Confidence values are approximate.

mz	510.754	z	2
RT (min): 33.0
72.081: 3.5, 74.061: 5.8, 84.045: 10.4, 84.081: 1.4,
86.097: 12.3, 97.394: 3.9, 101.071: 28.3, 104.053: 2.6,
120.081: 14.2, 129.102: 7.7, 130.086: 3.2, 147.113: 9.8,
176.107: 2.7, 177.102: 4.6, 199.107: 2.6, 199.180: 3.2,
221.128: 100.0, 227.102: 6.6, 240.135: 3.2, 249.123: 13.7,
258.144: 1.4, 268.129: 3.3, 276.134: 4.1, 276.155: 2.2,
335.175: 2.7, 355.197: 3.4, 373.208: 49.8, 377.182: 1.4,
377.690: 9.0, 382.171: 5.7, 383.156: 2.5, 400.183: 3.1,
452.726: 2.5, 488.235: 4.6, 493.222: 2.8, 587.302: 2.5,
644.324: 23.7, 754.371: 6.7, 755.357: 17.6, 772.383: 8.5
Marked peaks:
immonium V	72.081
a_1	74.061
immonium E-H2O	84.045
immonium K-NH3	84.081
immonium Q	101.071
immonium F	120.081
y_1-H2O	129.102
y_1-NH3	130.086
y_1	147.113
int. PE-CO	199.107
a_2	221.128
int. PE	227.102
b_2	249.123
y_2-H2O	258.144
int. FQ	276.134
y_2	276.155
y_3-H2O	355.197
y_3	373.208
b_3	377.182
y_7-H2O++	377.690
int. QGVD	400.183
y_4	488.235
y_5	587.302
y_6	644.324
y_7-H2O	754.371
y_7-NH3	755.357
y_7	772.383
Putative peptide: TFQGVDPEK, probability 0.99
Formula: C45H69N11O16
Bonds covered: 7 of 8
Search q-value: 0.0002
Protein match: Rab GDP dissociation inhibitor (PLOB_00019207, A0ABN8RGQ6)
Location: 158-166
Observed mass: 1019.493 Da

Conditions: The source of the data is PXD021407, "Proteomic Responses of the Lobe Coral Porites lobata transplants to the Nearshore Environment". The sample material stems from Porites lobata. Conditions of this sample: material: coral fragment; extract: host S9 post-mitochondrial protein fraction, tryptic digest. The proteins had been digested by trypsin. Acquisition details: instrument Q Exactive, fragmentation HCD.